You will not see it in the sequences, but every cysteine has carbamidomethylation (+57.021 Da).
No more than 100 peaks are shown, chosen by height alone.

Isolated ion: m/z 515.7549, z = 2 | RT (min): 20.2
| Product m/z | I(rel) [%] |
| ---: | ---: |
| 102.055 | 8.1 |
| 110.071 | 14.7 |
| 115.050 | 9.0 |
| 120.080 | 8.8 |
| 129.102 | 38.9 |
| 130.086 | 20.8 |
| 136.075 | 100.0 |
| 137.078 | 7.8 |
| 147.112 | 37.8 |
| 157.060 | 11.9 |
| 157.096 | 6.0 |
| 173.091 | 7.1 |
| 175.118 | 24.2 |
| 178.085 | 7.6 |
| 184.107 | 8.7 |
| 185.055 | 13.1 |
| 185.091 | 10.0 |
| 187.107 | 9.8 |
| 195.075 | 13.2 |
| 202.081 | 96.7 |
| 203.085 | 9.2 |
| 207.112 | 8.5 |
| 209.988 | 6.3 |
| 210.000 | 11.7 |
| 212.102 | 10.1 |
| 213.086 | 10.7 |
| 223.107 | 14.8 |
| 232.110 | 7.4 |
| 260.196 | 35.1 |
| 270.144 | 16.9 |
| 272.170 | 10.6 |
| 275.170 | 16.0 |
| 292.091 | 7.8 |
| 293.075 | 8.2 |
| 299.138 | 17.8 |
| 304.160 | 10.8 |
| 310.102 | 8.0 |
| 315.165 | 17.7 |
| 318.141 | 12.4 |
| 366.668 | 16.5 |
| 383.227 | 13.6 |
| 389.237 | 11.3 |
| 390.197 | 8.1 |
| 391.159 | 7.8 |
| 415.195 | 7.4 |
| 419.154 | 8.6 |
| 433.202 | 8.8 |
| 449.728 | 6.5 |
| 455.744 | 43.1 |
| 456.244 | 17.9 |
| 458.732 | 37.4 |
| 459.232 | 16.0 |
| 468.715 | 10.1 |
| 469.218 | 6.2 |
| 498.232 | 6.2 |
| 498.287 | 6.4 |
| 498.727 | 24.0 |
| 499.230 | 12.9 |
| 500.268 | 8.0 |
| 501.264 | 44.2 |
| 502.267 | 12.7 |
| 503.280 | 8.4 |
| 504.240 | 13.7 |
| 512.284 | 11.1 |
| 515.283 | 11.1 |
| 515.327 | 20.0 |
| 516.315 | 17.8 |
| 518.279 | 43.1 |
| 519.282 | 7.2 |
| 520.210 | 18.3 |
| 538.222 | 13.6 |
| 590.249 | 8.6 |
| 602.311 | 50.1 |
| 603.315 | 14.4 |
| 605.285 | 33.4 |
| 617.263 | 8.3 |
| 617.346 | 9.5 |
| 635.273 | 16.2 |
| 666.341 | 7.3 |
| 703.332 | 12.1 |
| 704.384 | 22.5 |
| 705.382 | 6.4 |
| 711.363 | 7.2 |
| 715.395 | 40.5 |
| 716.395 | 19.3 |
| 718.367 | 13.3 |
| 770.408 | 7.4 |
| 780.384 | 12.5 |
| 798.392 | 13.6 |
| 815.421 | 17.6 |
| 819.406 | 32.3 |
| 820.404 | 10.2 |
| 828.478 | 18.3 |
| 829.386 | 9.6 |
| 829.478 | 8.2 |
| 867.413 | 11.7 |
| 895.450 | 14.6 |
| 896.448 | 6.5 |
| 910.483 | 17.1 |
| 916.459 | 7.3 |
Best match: NPDSVEELK
Conf.: very high, 99%
Formula: C43H71N11O18 | Calculated monoisotopic mass: 1029.4979 Da | Error: -2.5 ppm | Share of listed intensity explained: 24% | Protein match: Uncharacterized protein LOC116306321 (LOC116306321, A0A6P8J3Q2) | Position in protein: 31-39 | Observed mass: 1029.495 Da
Annotation: 102.055 [imm. E], 129.102 [y1-H2O+], 130.086 [y1-NH3+], 147.112 [y1+], 184.107 [a2+], 195.075 [b2-NH3+], 212.102 [b2+], 260.196 [y2+], 310.102 [b3-NH3+], 389.237 [y3+], 449.728 [y8-H2O++], 458.732 [y8++], 459.232 [y8++ 13C], 500.268 [y4-H2O+], 518.279 [y4+], 519.282 [y4+ 13C], 617.346 [y5+], 704.384 [y6+], 705.382 [y6+ 13C], 819.406 [y7+], 820.404 [y7+ 13C], 916.459 [y8+]
Probably co-isolated: EAEHAPPPLTAEER, charge 3, m/z 516.25; its peaks: 175.118 [y1+], 304.160 [y2+], 433.202 [y3+], 504.240 [y4+], 538.222 [b5+], 605.285 [y5+], 635.273 [b6+], 718.367 [y6+], 815.421 [y7+]

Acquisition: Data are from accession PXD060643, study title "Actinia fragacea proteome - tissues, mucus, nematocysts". The biological material was derived from Actinia fragacea. Proteins were proteolysed with trypsin. Setup: Q Exactive HF, HCD.